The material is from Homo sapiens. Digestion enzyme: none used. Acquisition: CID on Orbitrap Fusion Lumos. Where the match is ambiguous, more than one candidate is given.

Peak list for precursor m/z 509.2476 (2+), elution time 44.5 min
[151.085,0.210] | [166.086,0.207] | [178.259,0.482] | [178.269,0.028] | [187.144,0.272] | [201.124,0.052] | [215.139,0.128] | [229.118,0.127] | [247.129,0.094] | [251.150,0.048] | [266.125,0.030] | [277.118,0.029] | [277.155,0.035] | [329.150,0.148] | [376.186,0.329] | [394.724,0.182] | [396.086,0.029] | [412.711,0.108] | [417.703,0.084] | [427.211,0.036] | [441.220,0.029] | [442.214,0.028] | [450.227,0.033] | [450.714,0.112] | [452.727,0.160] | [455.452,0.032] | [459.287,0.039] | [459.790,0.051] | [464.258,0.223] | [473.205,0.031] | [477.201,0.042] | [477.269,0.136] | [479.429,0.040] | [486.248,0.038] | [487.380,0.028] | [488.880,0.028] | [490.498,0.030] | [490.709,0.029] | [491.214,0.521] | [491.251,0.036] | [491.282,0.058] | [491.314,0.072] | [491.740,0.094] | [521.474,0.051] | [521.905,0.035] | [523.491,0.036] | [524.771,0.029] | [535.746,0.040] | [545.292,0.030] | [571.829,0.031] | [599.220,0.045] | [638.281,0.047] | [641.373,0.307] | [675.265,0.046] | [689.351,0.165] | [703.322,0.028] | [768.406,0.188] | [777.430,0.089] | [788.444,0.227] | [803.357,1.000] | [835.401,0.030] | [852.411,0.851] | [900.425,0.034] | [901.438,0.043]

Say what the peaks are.
y1 +F 166.086, y2 +Y 329.150, y4 +GS 473.205, y6 +DS 675.265, y7 +K 803.357, b2 +TL 215.139, b5 +KDS 545.292, b7 +GS 689.351, b8 +Y 852.411, b8-H2O 2+ 417.703, a2 187.144

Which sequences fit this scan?
TLKDSGSYF, probability 0.99

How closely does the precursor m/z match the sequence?
Theory gives m/z 509.2480; the error is then -0.8 ppm.

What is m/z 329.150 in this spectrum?
The peak at m/z 329.150 is the ion y2, which here means the last 2 residues (YF), charge 1+.

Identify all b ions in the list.
b2, b5, b7 and b8.